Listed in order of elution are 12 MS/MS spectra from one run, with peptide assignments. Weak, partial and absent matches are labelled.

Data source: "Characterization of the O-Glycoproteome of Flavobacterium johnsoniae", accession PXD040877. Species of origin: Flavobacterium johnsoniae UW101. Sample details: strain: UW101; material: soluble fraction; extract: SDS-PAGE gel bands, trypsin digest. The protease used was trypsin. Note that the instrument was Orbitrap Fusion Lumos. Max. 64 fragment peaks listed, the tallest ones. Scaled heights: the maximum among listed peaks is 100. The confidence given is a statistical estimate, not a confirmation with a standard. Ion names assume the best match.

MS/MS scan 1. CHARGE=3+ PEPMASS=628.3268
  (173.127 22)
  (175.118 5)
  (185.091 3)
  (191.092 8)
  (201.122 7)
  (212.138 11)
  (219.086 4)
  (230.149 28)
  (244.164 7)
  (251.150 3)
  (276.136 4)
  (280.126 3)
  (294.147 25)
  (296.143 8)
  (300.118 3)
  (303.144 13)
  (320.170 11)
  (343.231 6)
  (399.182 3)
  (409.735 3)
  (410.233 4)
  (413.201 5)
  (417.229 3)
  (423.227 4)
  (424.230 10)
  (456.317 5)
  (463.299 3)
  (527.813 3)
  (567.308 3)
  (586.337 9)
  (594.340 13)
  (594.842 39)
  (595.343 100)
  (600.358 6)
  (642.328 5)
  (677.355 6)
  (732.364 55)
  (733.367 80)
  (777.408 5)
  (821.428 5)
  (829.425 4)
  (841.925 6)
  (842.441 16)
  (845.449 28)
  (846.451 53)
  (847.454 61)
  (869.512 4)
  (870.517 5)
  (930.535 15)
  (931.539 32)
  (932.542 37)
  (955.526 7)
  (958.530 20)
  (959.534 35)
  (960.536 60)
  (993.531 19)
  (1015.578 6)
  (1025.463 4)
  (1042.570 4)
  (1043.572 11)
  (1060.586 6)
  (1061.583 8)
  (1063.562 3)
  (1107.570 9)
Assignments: 173.13 a2 | 175.12 y1 | 201.12 b2 | 399.18 b4-H2O | 642.33 y5 | 677.36 y12²⁺ | 777.41 y14²⁺ | 841.93 y15²⁺ | 842.44 y7 | 955.53 y8
Match: SIESIGGFHITVHTTQR (confidence 70%)

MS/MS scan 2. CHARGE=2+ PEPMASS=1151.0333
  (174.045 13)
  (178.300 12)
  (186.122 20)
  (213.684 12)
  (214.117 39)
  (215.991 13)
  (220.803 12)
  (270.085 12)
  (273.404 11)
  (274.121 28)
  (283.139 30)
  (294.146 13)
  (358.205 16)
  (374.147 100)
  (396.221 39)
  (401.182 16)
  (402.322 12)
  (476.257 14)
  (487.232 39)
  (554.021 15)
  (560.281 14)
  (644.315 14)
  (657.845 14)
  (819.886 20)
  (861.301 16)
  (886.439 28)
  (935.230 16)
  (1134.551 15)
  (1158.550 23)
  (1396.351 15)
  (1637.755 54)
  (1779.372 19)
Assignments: 186.12 a2 | 214.12 b2 | 283.14 internal NPA | 374.15 b3 | 487.23 b4 | 886.44 y10-CH4SO | 1158.55 y13-CH4SO
Match: NVC(+57.02)LIPSSAHGTNPASAAM(+15.99)AGMK (confidence 35%); or NVC(+57.02)LIPSSAHGTNPASAAMAGM(+15.99)K (confidence 25%)
The site of the modification is ambiguous.

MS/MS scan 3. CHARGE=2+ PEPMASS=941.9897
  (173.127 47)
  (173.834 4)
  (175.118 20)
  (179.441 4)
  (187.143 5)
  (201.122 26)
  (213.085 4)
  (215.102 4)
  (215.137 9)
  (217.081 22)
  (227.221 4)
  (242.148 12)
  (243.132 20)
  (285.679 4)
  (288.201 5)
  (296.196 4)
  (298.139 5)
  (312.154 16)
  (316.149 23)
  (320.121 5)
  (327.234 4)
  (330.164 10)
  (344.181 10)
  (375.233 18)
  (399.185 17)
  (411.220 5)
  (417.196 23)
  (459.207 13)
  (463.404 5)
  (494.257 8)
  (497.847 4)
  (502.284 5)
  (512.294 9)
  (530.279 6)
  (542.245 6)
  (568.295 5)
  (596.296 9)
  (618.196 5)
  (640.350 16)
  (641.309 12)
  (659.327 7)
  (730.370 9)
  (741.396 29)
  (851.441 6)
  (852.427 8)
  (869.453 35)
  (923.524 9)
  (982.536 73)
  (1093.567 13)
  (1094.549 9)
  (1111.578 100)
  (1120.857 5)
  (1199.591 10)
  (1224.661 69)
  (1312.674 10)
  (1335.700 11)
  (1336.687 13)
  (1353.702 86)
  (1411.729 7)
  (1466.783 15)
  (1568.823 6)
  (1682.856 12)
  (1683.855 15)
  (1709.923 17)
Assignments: 173.13 a2 | 175.12 y1 | 201.12 b2 | 312.15 b3-H2O | 330.16 b3 | 399.19 b4-H2O | 417.20 b4 | 502.28 a5 | 530.28 b5 | 741.40 y6 | 1353.70 y12 | 1466.78 y13 | 1682.86 y15 | 1683.86 y15+i
Match: SIESIGGFHITVHTTQR (confidence 75%)

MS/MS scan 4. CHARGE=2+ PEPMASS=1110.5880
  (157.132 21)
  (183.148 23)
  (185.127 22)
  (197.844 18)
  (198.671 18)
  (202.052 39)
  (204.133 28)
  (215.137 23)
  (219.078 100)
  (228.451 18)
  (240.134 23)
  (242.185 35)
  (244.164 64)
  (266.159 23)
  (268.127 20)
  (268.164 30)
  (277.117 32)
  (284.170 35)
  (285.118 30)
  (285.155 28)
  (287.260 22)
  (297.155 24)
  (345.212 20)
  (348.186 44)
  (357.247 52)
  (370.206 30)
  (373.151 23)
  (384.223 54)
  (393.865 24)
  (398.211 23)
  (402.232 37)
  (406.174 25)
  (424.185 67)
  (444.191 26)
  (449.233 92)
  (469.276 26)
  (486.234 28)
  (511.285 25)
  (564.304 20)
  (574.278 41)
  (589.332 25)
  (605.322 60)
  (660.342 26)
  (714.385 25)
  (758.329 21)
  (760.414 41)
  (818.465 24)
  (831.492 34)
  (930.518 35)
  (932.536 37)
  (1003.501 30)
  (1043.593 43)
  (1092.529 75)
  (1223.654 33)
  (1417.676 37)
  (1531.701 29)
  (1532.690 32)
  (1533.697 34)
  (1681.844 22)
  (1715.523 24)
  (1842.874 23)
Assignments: 157.13 a2 | 185.13 b2 | 204.13 y2 | 285.16 internal QGV | 348.19 y4 | 370.21 b4 | 384.22 internal QGVV | 449.23 y5 | 469.28 b5 | 605.32 y7 | 831.49 y9 | 932.54 y10 | 1223.65 y12
Match: LAQGVVDGEKYQTLLGVTGSGK (confidence 90%)
Error: -8.2 ppm | From protein: UvrABC system protein B (uvrB, A5FHX1)

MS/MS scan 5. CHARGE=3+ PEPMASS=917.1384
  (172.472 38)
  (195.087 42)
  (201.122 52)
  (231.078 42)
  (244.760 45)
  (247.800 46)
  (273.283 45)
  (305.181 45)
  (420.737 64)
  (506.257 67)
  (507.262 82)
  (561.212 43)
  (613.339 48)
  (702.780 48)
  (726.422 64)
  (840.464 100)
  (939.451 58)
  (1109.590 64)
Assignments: 201.12 internal SI | 305.18 y3 | 420.74 b8²⁺ | 613.34 b6 | 726.42 b7 | 840.46 b8 | 939.45 y9
Match: QRAGSIINISSVVGVSGNAGQTNYAASK (confidence 60%)

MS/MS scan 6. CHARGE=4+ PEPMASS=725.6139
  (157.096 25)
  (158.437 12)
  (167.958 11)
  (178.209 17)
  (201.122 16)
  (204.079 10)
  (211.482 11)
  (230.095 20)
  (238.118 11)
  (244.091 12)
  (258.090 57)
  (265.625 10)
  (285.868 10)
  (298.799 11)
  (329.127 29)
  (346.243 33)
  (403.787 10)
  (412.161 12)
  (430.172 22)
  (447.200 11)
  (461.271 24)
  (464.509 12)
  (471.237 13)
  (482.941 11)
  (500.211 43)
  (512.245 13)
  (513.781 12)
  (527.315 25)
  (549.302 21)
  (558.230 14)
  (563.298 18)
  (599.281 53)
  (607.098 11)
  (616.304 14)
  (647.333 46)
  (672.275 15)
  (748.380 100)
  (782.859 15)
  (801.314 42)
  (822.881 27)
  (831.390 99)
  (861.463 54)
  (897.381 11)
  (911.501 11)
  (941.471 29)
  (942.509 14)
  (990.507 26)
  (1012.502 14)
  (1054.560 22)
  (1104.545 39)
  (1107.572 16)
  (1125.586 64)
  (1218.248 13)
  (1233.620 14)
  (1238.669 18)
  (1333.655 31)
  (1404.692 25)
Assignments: 157.10 a2 | 230.10 internal PC(+57.02)-CO | 244.09 internal NE | 258.09 internal PC(+57.02) | 329.13 internal PC(+57.02)A | 346.24 y3 | 430.17 internal PC(+57.02)AT | 461.27 y4 | 471.24 b8²⁺ | 500.21 b4 | 512.25 internal PWEV | 558.23 internal PC(+57.02)ATQ | 563.30 b10²⁺ | 599.28 b5 | 647.33 y6 | 672.28 internal PC(+57.02)ATQN | 748.38 y7 | 782.86 y14²⁺ | 822.88 y15-NH3²⁺ | 831.39 y15²⁺ | 861.46 y8 | 941.47 b8 | 990.51 y9 | 1054.56 b9 | 1104.55 y10 | 1107.57 b10-H2O | 1125.59 b10 | 1238.67 b11 | 1333.66 y12 | 1404.69 y13
Match: SPWEVKVDIAIPC(+57.02)ATQNELTGEDAKK (confidence 99%)
Error: -5.8 ppm | From protein: Glutamate dehydrogenase (Fjoh_0708, A5FM33)

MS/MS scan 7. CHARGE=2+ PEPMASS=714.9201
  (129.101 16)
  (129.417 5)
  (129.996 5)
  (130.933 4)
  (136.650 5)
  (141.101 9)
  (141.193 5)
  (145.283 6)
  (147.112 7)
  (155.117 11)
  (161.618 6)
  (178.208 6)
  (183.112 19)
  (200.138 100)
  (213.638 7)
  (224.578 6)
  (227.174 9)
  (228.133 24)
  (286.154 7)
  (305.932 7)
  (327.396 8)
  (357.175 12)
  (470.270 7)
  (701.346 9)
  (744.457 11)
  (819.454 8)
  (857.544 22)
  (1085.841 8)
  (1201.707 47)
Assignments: 129.10 y1-H2O | 147.11 y1 | 200.14 a2 | 227.17 internal IL | 228.13 b2 | 357.18 internal LNE | 744.46 y6 | 857.54 y7 | 1201.71 y11
Match: NIGSSILNEILKK (confidence 90%)
Error: -6.4 ppm | From protein: GCN5-related N-acetyltransferase (Fjoh_2685, A5FGG8)

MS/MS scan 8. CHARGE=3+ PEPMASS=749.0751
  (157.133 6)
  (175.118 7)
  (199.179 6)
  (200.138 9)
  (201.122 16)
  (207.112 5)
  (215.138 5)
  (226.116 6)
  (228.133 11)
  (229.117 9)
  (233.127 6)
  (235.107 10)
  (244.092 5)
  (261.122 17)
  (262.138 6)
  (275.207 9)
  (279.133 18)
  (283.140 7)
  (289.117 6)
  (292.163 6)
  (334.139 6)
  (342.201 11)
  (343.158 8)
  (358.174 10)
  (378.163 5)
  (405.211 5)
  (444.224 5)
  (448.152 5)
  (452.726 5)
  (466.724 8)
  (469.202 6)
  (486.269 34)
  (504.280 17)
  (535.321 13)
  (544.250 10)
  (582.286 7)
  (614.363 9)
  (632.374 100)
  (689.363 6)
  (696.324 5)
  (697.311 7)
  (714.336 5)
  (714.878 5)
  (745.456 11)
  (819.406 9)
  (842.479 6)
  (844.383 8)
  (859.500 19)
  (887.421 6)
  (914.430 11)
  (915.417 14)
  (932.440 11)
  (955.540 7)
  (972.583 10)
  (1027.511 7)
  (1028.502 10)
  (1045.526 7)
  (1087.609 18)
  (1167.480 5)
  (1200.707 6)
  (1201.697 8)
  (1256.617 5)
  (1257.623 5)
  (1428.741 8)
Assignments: 200.14 internal NI-CO | 201.12 internal ID-CO | 228.13 internal NI | 229.12 internal ID | 233.13 internal PY-CO | 235.11 b4-NH3²⁺ | 244.09 b2 | 261.12 internal PY | 275.21 y2 | 292.16 internal YK | 334.14 internal DFA | 342.20 internal LLD | 343.16 internal NID | 358.17 internal PPY | 466.72 b8²⁺ | 469.20 b4-NH3 | 486.27 internal PPYK | 535.32 y4 | 582.29 b5-NH3 | 632.37 y5 | 696.32 b6-H2O | 697.31 b6-NH3 | 714.34 b6 | 745.46 y6 | 842.48 y7-NH3 | 844.38 b7-NH3 | 859.50 y7 | 914.43 b8-H2O | 915.42 b8-NH3 | 932.44 b8 | 972.58 y8 | 1027.51 b9-H2O | 1028.50 b9-NH3 | 1045.53 b9 | 1087.61 y9 | 1256.62 b11-NH3 | 1257.62 b11-NH3+i
Match: QDKNIDFALLDINLPPYKK (confidence 99%)
Error: -5.3 ppm | From protein: Response regulator receiver protein (Fjoh_2083, A5FI58)

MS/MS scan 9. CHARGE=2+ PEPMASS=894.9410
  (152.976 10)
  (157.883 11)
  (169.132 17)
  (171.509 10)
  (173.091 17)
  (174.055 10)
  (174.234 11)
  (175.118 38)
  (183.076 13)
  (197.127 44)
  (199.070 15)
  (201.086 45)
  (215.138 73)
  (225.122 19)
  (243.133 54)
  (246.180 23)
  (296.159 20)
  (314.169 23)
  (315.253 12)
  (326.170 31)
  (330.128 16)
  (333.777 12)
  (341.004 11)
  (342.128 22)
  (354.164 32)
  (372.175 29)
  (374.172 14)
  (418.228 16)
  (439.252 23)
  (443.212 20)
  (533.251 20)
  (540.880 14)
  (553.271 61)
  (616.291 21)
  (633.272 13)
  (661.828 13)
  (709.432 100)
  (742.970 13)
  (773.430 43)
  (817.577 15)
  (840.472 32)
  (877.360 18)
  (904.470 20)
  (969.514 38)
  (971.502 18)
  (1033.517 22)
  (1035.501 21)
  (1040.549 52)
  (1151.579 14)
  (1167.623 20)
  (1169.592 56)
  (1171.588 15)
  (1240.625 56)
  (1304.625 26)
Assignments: 175.12 y1 | 215.14 a2 | 225.12 b2-H2O | 243.13 b2 | 296.16 internal ELA-H2O | 314.17 internal ELA | 330.13 internal EAE | 354.16 b3-H2O | 372.18 b3 | 443.21 internal ELAE | 709.43 y7-CH4SO | 773.43 y7 | 840.47 y8-CH4SO | 904.47 y8 | 969.51 y9-CH4SO | 1033.52 y9 | 1040.55 y10-CH4SO | 1169.59 y11-CH4SO | 1240.63 y12-CH4SO | 1304.63 y12
Match: EIELAEAEMPGLM(+15.99)ALR (confidence 90%)
Error: -6.9 ppm | From protein: Adenosylhomocysteinase (ahcY, A5FJK3)

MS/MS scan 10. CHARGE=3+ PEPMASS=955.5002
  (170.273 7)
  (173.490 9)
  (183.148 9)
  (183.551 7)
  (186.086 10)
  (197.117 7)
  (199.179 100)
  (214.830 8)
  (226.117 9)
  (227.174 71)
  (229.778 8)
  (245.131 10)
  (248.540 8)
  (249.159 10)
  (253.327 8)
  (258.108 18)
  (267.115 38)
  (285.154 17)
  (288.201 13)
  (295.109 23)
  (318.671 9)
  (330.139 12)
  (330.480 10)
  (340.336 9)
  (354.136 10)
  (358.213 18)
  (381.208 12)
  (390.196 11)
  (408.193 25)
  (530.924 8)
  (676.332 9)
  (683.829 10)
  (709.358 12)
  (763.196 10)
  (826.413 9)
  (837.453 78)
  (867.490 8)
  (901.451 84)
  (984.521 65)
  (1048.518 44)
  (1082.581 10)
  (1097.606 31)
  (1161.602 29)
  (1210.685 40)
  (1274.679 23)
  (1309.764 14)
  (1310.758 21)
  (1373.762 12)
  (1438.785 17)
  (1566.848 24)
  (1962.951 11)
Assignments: 199.18 a2 | 227.17 b2 | 330.14 internal TNN | 358.21 b3 | 408.19 internal IMY | 837.45 y7-CH4SO | 901.45 y7 | 984.52 y8-CH4SO | 1048.52 y8 | 1097.61 y9-CH4SO | 1161.60 y9 | 1210.69 y10-CH4SO | 1274.68 y10 | 1373.76 y11 | 1566.85 y13-CH4SO
Match: LIMYLTNNASIQEVLLFPQM(+15.99)RPEK (confidence 90%)
Error: -6.6 ppm | From protein: Lysine--tRNA ligase (lysS, A5FIL3)

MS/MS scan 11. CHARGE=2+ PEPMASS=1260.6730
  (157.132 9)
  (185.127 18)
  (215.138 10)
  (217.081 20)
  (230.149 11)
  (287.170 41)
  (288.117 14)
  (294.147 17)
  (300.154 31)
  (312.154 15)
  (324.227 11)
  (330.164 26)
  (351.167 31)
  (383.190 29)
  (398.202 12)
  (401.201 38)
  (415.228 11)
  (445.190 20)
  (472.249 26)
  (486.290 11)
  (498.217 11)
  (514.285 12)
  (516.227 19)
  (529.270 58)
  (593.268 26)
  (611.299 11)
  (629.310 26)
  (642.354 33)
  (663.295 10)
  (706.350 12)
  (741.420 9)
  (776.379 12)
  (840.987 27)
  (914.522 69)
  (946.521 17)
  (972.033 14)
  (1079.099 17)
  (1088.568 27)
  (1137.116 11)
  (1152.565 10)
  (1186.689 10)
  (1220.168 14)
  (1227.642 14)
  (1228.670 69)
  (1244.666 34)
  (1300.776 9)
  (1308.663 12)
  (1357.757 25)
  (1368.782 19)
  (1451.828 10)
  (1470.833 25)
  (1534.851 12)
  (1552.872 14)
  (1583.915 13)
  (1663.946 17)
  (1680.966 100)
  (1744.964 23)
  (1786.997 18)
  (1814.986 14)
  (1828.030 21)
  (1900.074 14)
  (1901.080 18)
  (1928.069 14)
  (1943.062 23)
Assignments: 157.13 a2 | 185.13 b2 | 230.15 y2-CH4SO | 287.17 y3-CH4SO | 288.12 internal ADT | 294.15 y2 | 300.15 b3 | 312.15 internal DTL-H2O | 324.23 internal PLL | 330.16 internal DTL | 351.17 y3 | 383.19 b4-H2O | 401.20 b4 | 415.23 y4-CH4SO | 445.19 internal DTLD | 472.25 y5-CH4SO | 486.29 a5 | 514.29 b5 | 529.27 y6-CH4SO | 593.27 y6 | 611.30 b6-H2O | 629.31 b6 | 642.35 y7-CH4SO | 706.35 y7 | 741.42 y8-CH4SO | 776.38 b7 | 914.52 y17-CH4SO²⁺ | 946.52 y17²⁺ | 1088.57 y11-CH4SO | 1152.57 y11 | 1228.67 parent-CH4SO²⁺ | 1244.67 y12-CH4SO | 1308.66 y12 | 1357.76 y13-CH4SO | 1368.78 b12 | 1470.83 y14-CH4SO | 1552.87 b14 | 1583.92 y15-CH4SO | 1680.97 y16-CH4SO | 1744.96 y16 | 1787.00 a16 | 1814.99 b16 | 1828.03 y17-CH4SO | 1900.07 a17 | 1901.08 a17+i | 1928.07 b17 | 1943.06 y18-CH4SO
Match: LADTLDFPLLIRPSYVLGGQGM(+15.99)K (confidence 99%)
Error: -5.7 ppm | From protein: Carbamoyl-phosphate synthase, large subunit (carB, A5FNT7)

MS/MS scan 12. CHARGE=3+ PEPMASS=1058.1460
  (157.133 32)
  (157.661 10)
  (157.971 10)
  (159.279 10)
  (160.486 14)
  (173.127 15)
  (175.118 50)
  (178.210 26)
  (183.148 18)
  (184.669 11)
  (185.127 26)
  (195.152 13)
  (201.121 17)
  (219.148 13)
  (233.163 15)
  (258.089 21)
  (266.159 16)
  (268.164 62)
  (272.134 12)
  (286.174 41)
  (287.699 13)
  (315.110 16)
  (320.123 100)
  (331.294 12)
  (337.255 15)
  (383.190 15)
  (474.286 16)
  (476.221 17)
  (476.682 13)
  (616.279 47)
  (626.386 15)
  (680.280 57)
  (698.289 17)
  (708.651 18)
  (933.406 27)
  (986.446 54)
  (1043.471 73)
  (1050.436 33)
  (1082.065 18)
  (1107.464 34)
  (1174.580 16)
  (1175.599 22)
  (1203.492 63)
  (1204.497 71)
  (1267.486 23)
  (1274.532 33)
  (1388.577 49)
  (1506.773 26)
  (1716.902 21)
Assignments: 175.12 y1 | 272.13 y2-H2O | 315.11 internal C(+57.02)GP | 320.12 b3 | 476.22 y3 | 616.28 y5-CH4SO | 680.28 y5 | 933.41 b8 | 986.45 y8-CH4SO | 1043.47 b9-H2O | 1050.44 y8 | 1107.46 y9 | 1174.58 b10 | 1203.49 y10-CH4SO | 1204.50 y10-CH4SO+i | 1267.49 y10 | 1274.53 y11-CH4SO | 1388.58 y12-CH4SO
Match: DGFIDTFHKIGATVFANAC(+57.02)GPC(+57.02)IGM(+15.99)WDR (confidence 90%)
Error: -6.4 ppm | From protein: Aconitate hydratase A (Fjoh_1952, A5FII8)